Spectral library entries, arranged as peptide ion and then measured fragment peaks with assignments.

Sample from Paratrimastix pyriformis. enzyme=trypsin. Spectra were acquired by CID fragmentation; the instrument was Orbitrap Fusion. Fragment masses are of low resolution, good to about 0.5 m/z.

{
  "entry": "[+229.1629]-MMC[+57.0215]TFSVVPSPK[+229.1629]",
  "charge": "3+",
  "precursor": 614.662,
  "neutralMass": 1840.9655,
  "mz": [237.24, 320.15, 328.61, 329.31, 376.30, 378.87, 473.26, 474.19, 485.20, 494.30, 534.77, 542.97, 543.82, 560.29, 570.28, 592.06, 593.30, 594.48, 639.31, 641.82, 656.36, 657.51, 685.36, 756.42, 969.56, 987.53, 1086.49, 1087.42, 1185.64, 1186.66],
  "intensity": [1, 1, 1, 26, 1, 5, 8, 1, 3, 1, 34, 2, 21, 2, 1, 2, 100, 3, 2, 1, 3, 82, 2, 3, 3, 2, 6, 1, 12, 3],
  "ion": ["", "", "", "y4^2", "y1", "y5^2", "y2", "y2 isotope", "b6-18^2", "", "b7-18^2", "", "b7^2", "y3", "", "", "b8^2", "", "", "", "", "y4", "", "y5", "b6-18", "b6", "b7", "b7 isotope", "b8", "b8 isotope"]
}
Probability correct: 99%

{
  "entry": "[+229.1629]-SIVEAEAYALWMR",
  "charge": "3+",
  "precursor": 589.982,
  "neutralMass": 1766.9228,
  "mz": [306.05, 338.24, 376.34, 377.21, 421.40, 429.82, 447.26, 465.57, 474.08, 484.67, 492.27, 493.27, 498.35, 519.33, 521.13, 533.78, 536.33, 537.30, 540.15, 545.56, 546.78, 547.67, 555.34, 562.30, 563.53, 569.25, 572.15, 573.03, 573.90, 575.84, 577.99, 579.02, 580.46, 581.61, 582.62, 583.83, 594.78, 603.83, 605.13, 605.85, 606.61, 610.33, 615.67, 638.90, 639.80, 645.63, 658.03, 659.28, 660.23, 661.39, 668.07, 675.33, 676.45, 677.67, 696.64, 731.70, 732.44, 761.51, 797.42, 839.33, 840.30, 842.38, 843.00, 930.31],
  "intensity": [14, 25, 34, 15, 11, 32, 10, 36, 10, 10, 56, 30, 18, 10, 9, 16, 34, 27, 13, 22, 100, 20, 46, 65, 18, 15, 43, 32, 16, 13, 49, 37, 40, 65, 27, 19, 10, 10, 23, 13, 11, 10, 19, 82, 41, 11, 33, 31, 13, 19, 12, 9, 29, 10, 23, 20, 29, 11, 17, 29, 22, 39, 12, 10],
  "ion": ["y2", "", "", "", "", "b6^2", "", "b7^2", "", "", "y3", "", "", "", "", "", "", "", "", "", "b8^2", "", "", "", "", "", "", "", "", "", "", "", "", "", "", "", "", "", "y4", "", "", "", "", "b10^2", "", "", "", "", "", "", "", "", "y5", "", "", "", "", "", "b12^2", "y6", "", "", "", ""]
}
Probability correct: 99%

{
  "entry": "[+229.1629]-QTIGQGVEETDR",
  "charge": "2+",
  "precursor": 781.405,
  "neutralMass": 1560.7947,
  "mz": [230.11, 330.11, 358.22, 391.20, 415.15, 431.23, 459.16, 500.20, 502.10, 520.14, 528.07, 544.21, 554.27, 572.19, 609.04, 629.29, 649.14, 703.48, 715.20, 717.36, 728.88, 733.36, 739.99, 745.93, 748.45, 749.34, 750.08, 751.16, 757.39, 759.31, 760.61, 761.91, 763.28, 765.26, 772.61, 773.90, 805.19, 814.37, 816.23, 913.52, 916.15, 990.34, 991.24, 992.06, 1025.32, 1042.57, 1103.36, 1104.02, 1171.66, 1186.38, 1204.60, 1205.54, 1257.39, 1315.48, 1332.72, 1387.65, 1388.61, 1389.75, 1390.95, 1404.73, 1405.63, 1406.63, 1407.66, 1409.41],
  "intensity": [7, 4, 27, 14, 7, 4, 22, 4, 7, 15, 6, 10, 8, 23, 4, 14, 7, 4, 4, 5, 17, 6, 7, 8, 6, 7, 11, 8, 25, 37, 20, 4, 15, 6, 100, 5, 14, 10, 4, 17, 5, 39, 5, 4, 5, 29, 14, 12, 22, 4, 39, 7, 5, 7, 13, 54, 8, 5, 5, 7, 5, 36, 22, 4],
  "ion": ["", "a1", "b1", "y3", "", "a2", "b2", "", "y4-18", "y4", "", "a3", "b3-18", "b3", "", "b4", "y5", "", "", "", "", "", "", "", "y6", "", "", "", "b5", "", "", "", "", "", "p-18^2", "", "y7", "b6", "", "b7", "", "y9", "y9 isotope", "", "", "b8", "y10", "", "b9", "y11-18", "y11", "y11 isotope", "", "", "", "b11", "b11 isotope", "", "", "", "", "", "", ""]
}
Probability correct: 99%

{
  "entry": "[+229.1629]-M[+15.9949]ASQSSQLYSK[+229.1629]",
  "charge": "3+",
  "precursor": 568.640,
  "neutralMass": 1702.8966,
  "mz": [230.28, 313.66, 361.43, 370.46, 376.26, 377.34, 410.47, 419.20, 425.49, 434.30, 458.28, 463.27, 464.29, 465.28, 473.34, 474.39, 477.95, 483.45, 494.92, 516.95, 522.73, 530.64, 533.65, 534.25, 536.65, 537.40, 539.23, 540.04, 541.63, 547.11, 548.00, 550.75, 552.85, 554.20, 556.92, 560.17, 562.84, 608.04, 608.78, 613.17, 614.85, 616.55, 621.46, 622.59, 623.87, 626.38, 627.41, 632.01, 656.20, 663.16, 664.65, 665.36, 681.51, 738.01, 739.35, 740.43, 750.41, 766.29, 773.81, 775.26, 837.41, 965.47, 966.56, 1079.43],
  "intensity": [3, 2, 2, 3, 27, 5, 5, 4, 2, 2, 4, 33, 10, 3, 4, 9, 2, 18, 5, 2, 2, 2, 2, 10, 7, 4, 5, 100, 4, 2, 2, 3, 2, 3, 15, 11, 7, 3, 3, 3, 6, 7, 45, 3, 6, 37, 12, 2, 4, 2, 13, 21, 5, 2, 7, 2, 3, 4, 4, 32, 3, 6, 2, 2],
  "ion": ["", "y3^2", "", "", "y1", "y1 isotope", "", "b6^2", "", "", "", "y2", "y2 isotope", "", "", "b7-18^2", "y6^2", "b7^2", "", "", "", "", "", "", "", "", "", "b8^2", "", "", "", "", "", "", "", "", "", "", "", "", "", "", "b9^2", "", "", "y3", "y3 isotope", "", "", "", "y10^2 or b10^2", "", "", "", "y4", "y4 isotope", "b5", "", "", "", "b6", "b7", "b7 isotope", ""]
}
Probability correct: 99%